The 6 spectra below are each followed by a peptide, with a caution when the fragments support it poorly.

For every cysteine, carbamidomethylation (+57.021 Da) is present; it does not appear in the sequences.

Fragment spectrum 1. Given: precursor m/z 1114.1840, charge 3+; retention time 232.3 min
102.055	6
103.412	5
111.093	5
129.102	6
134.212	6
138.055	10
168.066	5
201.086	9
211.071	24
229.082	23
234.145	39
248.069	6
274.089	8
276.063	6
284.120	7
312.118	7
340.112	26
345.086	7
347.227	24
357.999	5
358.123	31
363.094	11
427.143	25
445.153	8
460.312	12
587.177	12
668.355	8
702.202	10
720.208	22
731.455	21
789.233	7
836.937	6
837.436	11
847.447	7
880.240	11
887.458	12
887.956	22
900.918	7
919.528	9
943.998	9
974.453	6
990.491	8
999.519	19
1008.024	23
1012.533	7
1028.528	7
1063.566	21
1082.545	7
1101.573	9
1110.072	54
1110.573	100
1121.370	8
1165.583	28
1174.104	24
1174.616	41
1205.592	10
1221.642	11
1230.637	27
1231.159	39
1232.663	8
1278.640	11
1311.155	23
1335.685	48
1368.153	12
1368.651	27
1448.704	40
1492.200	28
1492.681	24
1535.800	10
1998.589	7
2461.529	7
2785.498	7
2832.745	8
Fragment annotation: y2 = 234.145, y3 = 347.227, y4 = 460.312, y7 = 731.455, y9 = 919.528, y11 = 1063.566, y13 = 1221.642, y14 = 1278.640, y15 = 1335.685, y15++ = 668.355, y17 = 1535.800, y18++ = 836.937, y19++ = 887.458, y20++ = 943.998, y21++ = 1008.024, y23++ = 1110.072, y24++ = 1174.104, y25++ = 1230.637, y27++ = 1368.153, y1-H2O = 129.102, y21-NH3++ = 999.519, y23-NH3++ = 1101.573, y24-NH3++ = 1165.583, E immonium = 102.055, y18++ 13C = 837.436, y19++ 13C = 887.956, y23++ 13C = 1110.573, y27++ 13C = 1368.651
What it could be: {"(+42.01)-CENCDCLQGFQLTHSLGGGTGSGMGTLLISK": "90%"}
Chemical formula: C137H222N40O49S4; Error: +9.3 ppm; Explained intensity: 51%; Cleavages seen: 18 of 30; Source protein: Tubulin beta-3 chain (TUBB3, Q13509); Precursor neutral mass: 3339.530 Da

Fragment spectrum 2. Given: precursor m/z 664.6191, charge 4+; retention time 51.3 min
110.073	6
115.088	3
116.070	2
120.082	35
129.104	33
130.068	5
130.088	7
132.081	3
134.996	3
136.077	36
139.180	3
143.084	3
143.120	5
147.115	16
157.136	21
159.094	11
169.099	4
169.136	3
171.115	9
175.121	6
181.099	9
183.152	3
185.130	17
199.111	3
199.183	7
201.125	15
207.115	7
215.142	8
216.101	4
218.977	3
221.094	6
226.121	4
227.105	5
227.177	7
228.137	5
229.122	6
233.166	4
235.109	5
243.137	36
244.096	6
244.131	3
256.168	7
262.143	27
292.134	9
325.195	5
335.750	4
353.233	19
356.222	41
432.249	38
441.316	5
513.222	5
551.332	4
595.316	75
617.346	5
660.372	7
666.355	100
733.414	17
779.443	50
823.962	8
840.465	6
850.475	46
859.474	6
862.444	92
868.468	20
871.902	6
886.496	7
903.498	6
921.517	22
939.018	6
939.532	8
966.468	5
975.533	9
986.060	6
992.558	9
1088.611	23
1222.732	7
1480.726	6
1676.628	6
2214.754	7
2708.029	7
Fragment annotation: y1 = 147.115, y2 = 262.143, y4 = 432.249, y5 = 595.316, y6 = 666.355, y7 = 779.443, y8 = 850.475, y9 = 921.517, y10 = 992.558, b14++ = 733.414, b19++ = 939.018, y1-H2O = 129.104, y1-NH3 = 130.088, y2-H2O = 244.131, y9-H2O = 903.498, y10-NH3 = 975.533, b4-H2O = 325.195, b16-NH3++ = 823.962, b17-NH3++ = 859.474, parent-NH3++++ = 660.372, int AA-CO = 115.088, int AA = 143.084, int GL-CO = 143.120, int IA-CO = 157.136, int GL = 171.115, int PT-H2O = 181.099, int IA = 185.130, int PT = 199.111, int II-CO = 199.183, int IN(+0.98)-CO = 201.125, int AY-CO = 207.115, int TI = 215.142, int YG = 221.094, int EP = 227.105, int II = 227.177, int LN = 228.137, int IN(+0.98) = 229.122, int AY = 235.109, int AAI = 256.168, int AYG = 292.134, Y immonium = 136.077
What it could be: {"GTIAGLNVLRIIN(+0.98)EPTAAAIAYGLDK": "45%", "GTIAGLN(+0.98)VLRIINEPTAAAIAYGLDK": "35%", "GTIAGLNVLRIINEPTAAAIAYGLDK via the M+1 peak": "10%"}
Source protein: Heat shock cognate 71 kDa protein (HSPA8, P11142); Precursor neutral mass: 2654.447 Da

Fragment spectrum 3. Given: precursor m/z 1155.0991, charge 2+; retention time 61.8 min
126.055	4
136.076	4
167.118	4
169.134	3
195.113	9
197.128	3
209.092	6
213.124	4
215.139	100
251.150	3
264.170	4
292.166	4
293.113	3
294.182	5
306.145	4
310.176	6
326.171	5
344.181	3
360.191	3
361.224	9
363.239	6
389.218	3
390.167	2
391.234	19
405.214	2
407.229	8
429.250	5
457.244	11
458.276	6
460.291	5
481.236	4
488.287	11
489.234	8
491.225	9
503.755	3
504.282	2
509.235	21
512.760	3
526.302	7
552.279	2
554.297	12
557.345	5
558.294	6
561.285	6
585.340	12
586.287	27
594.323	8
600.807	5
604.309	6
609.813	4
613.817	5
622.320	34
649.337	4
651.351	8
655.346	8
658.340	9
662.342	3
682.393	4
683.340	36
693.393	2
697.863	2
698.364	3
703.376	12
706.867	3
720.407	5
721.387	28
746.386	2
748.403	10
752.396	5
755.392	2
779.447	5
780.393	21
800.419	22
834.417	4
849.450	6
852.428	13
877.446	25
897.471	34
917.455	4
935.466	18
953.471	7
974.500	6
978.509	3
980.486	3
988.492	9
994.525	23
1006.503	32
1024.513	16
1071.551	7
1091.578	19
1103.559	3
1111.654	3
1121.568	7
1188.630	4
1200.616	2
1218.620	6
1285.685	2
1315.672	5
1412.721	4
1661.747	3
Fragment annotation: y2 = 215.139, y3 = 344.181, y7 = 800.419, y8 = 897.471, y9 = 994.525, y10 = 1091.578, y11 = 1188.630, y12 = 1285.685, b4 = 509.235, b5 = 622.320, b6 = 721.387, b7 = 852.428, b8 = 953.471, b9 = 1024.513, b10 = 1121.568, b10++ = 561.285, b11 = 1218.620, b11++ = 609.813, b12 = 1315.672, b12++ = 658.340, b13 = 1412.721, b13++ = 706.867, b14++ = 755.392, y2-H2O = 197.128, y3-H2O = 326.171, y4-H2O = 489.234, b4-H2O = 491.225, b5-H2O = 604.309, b7-H2O = 834.417, b8-H2O = 935.466, b9-H2O = 1006.503, b10-H2O = 1103.559, b10-H2O++ = 552.279, b11-H2O = 1200.616, b11-H2O++ = 600.807, b12-H2O++ = 649.337, b13-H2O++ = 697.863, b14-H2O++ = 746.386, b18-H2O++ = 974.500, a5 = 594.323, a6 = 693.393, int PP-CO = 167.118, int PP = 195.113, int LH = 251.150, int PPP = 292.166, int YE = 293.113, int PPV = 294.182, int PVY = 360.191, int PPPP = 389.218, int YEP = 390.167, int PPPV = 391.234, int PPVY = 457.244, int PPPPV = 488.287, int PPPVY = 554.297, int PPPPPV = 585.340, int PPVYE = 586.287, int PPPPVY = 651.351, int PPPVYE = 683.340, Y immonium = 136.076, b13-H2O++ 13C = 698.364
What it could be: {"EELHLVMTAPPPPPPPVYEPV": "99%"}
Chemical formula: C109H165N23O30S; Error: +1.0 ppm; Explained intensity: 74%; Cleavages seen: 13 of 20; Source protein: Ezrin (EZR, P15311); Precursor neutral mass: 2308.184 Da

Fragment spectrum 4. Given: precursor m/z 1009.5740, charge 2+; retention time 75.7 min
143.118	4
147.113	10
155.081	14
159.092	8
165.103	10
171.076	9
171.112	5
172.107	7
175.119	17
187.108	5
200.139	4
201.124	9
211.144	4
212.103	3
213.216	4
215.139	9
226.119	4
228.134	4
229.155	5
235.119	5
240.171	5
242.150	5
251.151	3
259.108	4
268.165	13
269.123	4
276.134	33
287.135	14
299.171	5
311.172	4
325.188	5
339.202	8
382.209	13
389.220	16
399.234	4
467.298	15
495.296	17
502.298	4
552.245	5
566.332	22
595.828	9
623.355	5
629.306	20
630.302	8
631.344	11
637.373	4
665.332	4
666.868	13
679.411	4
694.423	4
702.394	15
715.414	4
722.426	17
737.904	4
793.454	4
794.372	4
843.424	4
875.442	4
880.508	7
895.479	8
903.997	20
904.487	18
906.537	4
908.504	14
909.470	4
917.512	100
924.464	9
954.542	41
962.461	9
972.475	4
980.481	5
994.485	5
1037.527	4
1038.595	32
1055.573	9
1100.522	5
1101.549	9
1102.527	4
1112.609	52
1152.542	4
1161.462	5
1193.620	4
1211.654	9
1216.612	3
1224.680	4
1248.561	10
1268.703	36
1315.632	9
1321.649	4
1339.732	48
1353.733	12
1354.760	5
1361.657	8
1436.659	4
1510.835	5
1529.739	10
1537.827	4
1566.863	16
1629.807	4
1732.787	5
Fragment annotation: y1 = 147.113, y6 = 502.298, y9 = 715.414, y12 = 954.542, y13 = 1055.573, y14 = 1112.609, y15 = 1211.654, y16 = 1268.703, y17 = 1339.732, y20 = 1566.863, y23++ = 917.512, b4 = 339.202, b7 = 566.332, b8 = 679.411, b11 = 906.537, y2-H2O = 200.139, y2-NH3 = 201.124, y23-H2O++ = 908.504, int GIG = 228.134, int GIA = 242.150, int IPG = 268.165, int GGIA = 299.171, int PAAA = 311.172, int PGIG = 325.188, int PGIGG = 382.209, int PGIGGI = 495.296
What it could be: {"AIPGIGGIAGVGTPAAAAAAAAAAK": "99%"}
Chemical formula: C89H152N26O27; Error: +0.7 ppm; Explained intensity: 44%; Cleavages seen: 13 of 24; Source protein: Elastin (ELN, P15502); Precursor neutral mass: 2017.133 Da

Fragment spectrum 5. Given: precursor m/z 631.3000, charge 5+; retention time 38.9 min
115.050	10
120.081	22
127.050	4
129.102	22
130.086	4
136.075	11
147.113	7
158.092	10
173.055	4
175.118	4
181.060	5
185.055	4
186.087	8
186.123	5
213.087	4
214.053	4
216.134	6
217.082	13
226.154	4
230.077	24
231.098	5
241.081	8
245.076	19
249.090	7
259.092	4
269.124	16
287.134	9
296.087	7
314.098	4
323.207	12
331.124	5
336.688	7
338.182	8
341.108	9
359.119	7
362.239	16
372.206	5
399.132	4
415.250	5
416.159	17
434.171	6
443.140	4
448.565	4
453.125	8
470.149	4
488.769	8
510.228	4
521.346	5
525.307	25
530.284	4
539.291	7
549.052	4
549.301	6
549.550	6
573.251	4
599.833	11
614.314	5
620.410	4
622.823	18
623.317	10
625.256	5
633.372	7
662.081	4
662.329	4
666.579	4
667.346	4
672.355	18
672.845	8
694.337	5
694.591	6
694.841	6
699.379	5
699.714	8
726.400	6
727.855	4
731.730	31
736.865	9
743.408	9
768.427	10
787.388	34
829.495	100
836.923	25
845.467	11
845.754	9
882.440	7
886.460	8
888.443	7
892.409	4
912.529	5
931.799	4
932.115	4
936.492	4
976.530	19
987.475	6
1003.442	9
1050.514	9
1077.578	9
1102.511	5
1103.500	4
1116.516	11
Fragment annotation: y1 = 147.113, y3 = 362.239, y4 = 525.307, y5++ = 336.688, y6 = 743.408, y6++ = 372.206, y8 = 987.475, y9 = 1116.516, y11+++ = 448.565, y12++ = 736.865, y13++ = 787.388, y14++ = 836.923, y15++ = 886.460, y18+++ = 699.379, y19+++ = 731.730, y1-H2O = 129.102, y1-NH3 = 130.086, y12-H2O++ = 727.855, int PPK = 323.207, int END-H2O = 341.108, int END = 359.119, int PPKVV = 521.346, int PPKVVV = 620.410, F immonium = 120.081, Y immonium = 136.075, y18+++ 13C = 699.714
What it could be: {"(+42.01)-GDEEENDEPPKVVVTEVKEEDAFYSKK": "98%"}
Chemical formula: C137H210N32O53; Error: -2.7 ppm; Explained intensity: 33%; Cleavages seen: 14 of 26; Source protein: Nuclear pore complex protein Nup50 (NUP50, Q9UKX7); Precursor neutral mass: 3151.464 Da

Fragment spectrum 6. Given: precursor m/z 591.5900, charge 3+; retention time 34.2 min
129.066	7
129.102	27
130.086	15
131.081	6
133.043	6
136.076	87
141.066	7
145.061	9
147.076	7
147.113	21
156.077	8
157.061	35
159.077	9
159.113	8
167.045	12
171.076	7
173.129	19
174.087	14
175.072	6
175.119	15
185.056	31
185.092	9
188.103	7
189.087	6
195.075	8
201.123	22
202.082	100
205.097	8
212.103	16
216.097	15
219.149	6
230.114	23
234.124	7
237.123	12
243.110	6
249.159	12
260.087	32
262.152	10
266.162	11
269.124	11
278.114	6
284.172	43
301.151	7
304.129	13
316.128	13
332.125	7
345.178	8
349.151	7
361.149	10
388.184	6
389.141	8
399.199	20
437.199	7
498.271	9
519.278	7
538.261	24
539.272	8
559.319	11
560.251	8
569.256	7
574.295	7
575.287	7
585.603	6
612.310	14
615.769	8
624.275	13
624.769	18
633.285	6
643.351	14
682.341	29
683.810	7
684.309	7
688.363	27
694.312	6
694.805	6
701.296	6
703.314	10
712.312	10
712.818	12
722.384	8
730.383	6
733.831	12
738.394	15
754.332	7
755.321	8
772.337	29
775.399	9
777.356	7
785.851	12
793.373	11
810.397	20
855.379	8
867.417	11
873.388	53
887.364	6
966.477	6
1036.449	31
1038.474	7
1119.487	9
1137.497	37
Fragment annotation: y1 = 147.113, y2 = 284.172, y3 = 399.199, y4 = 498.271, y5 = 612.310, y6 = 772.337, y7 = 873.388, y7++ = 437.199, y8 = 1036.449, y9 = 1137.497, y9++ = 569.256, y10++ = 633.285, y11++ = 683.810, y12++ = 712.312, y13++ = 785.851, b2 = 202.082, b3 = 349.151, y1-H2O = 129.102, y1-NH3 = 130.086, y2-H2O = 266.162, y6-H2O = 754.332, y6-NH3 = 755.321, y7-H2O = 855.379, y9-H2O = 1119.487, y9-H2O++ = 560.251, y10-H2O++ = 624.275, y10-NH3++ = 624.769, y12-H2O++ = 703.314, b2-NH3 = 185.056, b3-NH3 = 332.125, b4-NH3 = 389.141, a2 = 174.087, int GT-CO = 131.081, int GT-H2O = 141.066, int GT = 159.077, int FG = 205.097, int TQ-H2O = 212.103, int TQ = 230.114, int GTQT = 388.184, C(cam) immonium = 133.043, Y immonium = 136.076, y11++ 13C = 684.309, y12++ 13C = 712.818
What it could be: {"SNFGTQTYTCNVDHK via the M+1 peak": "60%", "SN(+0.98)FGTQTYTCNVDHK": "25%"}
Source protein: Immunoglobulin heavy constant gamma 2 (IGHG2, P01859); Precursor neutral mass: 1771.748 Da (M+1 peak)

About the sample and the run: Taxonomy: Homo sapiens. The data were collected using HCD fragmentation.